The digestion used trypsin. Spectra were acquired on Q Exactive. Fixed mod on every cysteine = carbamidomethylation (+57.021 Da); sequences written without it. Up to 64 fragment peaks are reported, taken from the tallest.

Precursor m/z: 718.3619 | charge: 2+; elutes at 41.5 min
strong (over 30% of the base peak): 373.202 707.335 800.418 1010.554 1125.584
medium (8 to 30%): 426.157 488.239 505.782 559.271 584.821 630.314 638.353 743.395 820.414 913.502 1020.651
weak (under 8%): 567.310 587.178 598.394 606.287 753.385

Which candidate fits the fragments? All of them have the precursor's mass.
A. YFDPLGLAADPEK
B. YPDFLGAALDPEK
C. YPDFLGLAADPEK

Choice A, YFDPLGLAADPEK. Match counts for b and y ions: 9 for A, 5 for B and 7 for C.

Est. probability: 99%
Interpreted peaks: y(4) = 488.239; y(10)++ = 505.782; y(5) = 559.271; y(6) = 630.314; y(7) = 743.395; y(8) = 800.418; y(9) = 913.502; y(10) = 1010.554; y(11) = 1125.584